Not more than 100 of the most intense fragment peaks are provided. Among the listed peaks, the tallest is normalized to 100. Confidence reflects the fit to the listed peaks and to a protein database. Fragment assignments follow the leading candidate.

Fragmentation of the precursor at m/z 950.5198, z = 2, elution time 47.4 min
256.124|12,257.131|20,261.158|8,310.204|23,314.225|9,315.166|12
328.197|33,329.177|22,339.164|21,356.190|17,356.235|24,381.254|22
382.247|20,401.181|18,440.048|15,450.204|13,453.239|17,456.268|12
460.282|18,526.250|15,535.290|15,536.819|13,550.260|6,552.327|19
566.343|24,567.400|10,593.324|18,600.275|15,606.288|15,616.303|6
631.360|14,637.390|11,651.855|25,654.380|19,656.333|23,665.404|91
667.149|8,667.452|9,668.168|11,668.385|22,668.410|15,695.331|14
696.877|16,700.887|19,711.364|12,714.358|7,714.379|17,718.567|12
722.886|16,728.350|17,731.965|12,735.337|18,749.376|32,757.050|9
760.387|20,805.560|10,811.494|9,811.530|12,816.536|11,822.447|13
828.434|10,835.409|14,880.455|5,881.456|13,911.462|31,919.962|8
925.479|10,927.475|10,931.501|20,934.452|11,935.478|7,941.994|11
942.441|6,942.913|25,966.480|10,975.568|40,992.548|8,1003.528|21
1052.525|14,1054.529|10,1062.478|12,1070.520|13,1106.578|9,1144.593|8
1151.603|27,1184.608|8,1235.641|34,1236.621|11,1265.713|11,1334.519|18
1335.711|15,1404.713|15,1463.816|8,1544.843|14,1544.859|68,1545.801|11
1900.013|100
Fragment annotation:
y8 925.479
y11 +PGR 1235.641
y14 +PLV 1544.843
y15 2+ +V 822.447
b4 356.190
b5 +P 453.239
b7 +LV 665.404
b10 +PGR 975.568
b11 2+ +P 536.819
y5-H2O 616.303
b4-NH3 339.164
a4 328.197
prec-NH3 2+ 941.994
Best candidate: AANVPLVPGRPPPPELFE (confidence 30%)

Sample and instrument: Origin (species): Caulobacter vibrioides NA1000. Protease used: trypsin. Mass spectrometer used: timsTOF Pro.